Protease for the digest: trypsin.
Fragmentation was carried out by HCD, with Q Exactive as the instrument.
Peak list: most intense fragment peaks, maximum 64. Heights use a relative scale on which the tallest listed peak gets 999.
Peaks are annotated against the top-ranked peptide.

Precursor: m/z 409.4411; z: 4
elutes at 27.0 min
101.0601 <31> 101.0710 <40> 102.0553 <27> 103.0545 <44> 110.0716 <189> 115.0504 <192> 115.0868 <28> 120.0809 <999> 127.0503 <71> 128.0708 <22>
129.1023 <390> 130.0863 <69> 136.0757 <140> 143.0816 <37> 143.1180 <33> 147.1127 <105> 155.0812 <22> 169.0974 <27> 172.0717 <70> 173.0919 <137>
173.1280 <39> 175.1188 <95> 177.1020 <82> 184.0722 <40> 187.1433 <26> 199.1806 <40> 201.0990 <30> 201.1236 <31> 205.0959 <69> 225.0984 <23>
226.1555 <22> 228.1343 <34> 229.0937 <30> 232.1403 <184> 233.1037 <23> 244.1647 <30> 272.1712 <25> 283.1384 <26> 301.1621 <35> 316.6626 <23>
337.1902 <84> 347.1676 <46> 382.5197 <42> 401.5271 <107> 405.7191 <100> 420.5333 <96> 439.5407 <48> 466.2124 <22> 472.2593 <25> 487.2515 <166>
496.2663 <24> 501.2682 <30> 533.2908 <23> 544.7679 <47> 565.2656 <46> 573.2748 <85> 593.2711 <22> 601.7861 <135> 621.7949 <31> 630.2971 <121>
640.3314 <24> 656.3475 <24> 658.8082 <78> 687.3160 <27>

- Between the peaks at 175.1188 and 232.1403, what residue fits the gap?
  The gap comes to 57.0215. The residue that fits is glycine (G), residue mass 57.0215.

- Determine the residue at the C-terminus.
  That is arginine (R).

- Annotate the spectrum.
  - imm H, 110.0716
- internal-GG, 115.0504
- imm F, 120.0809
- imm Y, 136.0757
- internal-GGG, 172.0717
- y1, 175.1188
- a2, 177.1020
- b2, 205.0959
- internal-GGGG, 229.0937
- y2, 232.1403
- y6^2+, 337.1902
- y3, 347.1676
- y10^3+, 382.5197
- y11^3+, 401.5271
- y7^2+, 405.7191
- y12^3+, 420.5333
- y13^3+, 439.5407
- y8^2+, 487.2515
- y9^2+, 544.7679
- y10^2+, 573.2748
- y11-NH3^2+, 593.2711
- y11^2+, 601.7861
- y12^2+, 630.2971
- y6-NH3, 656.3475
- y13^2+, 658.8082
- y14^2+, 687.3160

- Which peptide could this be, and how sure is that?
  FGGGGGGGDYHGIRN(+0.98)GR (confident, 99%)

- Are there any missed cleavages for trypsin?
  The chain stayed uncut after R14, which makes 1.

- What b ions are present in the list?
  b2.

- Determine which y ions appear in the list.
  y1, y2, y3, y6, y7, y8, y9, y10, y11, y12, y13 and y14.

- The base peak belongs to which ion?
  m/z 120.0809 is identified as imm F, representing the immonium ion of phenylalanine.